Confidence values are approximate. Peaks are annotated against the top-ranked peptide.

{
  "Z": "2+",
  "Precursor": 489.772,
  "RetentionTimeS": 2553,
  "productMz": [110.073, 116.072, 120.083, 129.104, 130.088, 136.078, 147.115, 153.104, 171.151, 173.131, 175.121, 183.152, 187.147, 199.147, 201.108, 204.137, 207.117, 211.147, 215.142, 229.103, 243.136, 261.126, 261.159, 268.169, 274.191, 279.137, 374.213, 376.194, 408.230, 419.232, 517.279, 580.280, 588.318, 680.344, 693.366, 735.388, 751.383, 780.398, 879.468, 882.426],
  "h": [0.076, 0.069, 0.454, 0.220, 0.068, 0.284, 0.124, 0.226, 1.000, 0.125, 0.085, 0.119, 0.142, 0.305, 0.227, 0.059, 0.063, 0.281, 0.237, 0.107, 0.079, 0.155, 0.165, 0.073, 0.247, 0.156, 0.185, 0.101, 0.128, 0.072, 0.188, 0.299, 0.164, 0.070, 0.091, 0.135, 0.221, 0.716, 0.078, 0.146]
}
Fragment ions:
y1 +K 147.115
y2 +N 261.159
y3 +F 408.230
y5 +GD 580.280
y6 +I 693.366
y7 +S 780.398
y8 +V 879.468
b2 +VV 199.147
y1-H2O 129.104
y1-NH3 130.088
b3-H2O 268.169
a2 171.151
imm F 120.083
Candidates: {"VVSIGDFNK": "99%"}
Chemical formula: C44H71N11O14
Bond coverage: 7 of 8
Observed mass: 977.529 Da

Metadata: Sample details: material: bacterial cells; medium: meat simulation medium; time: exponential growth phase. The proteins had been digested by trypsin. Instrument and fragmentation method: Q Exactive HF-X, HCD.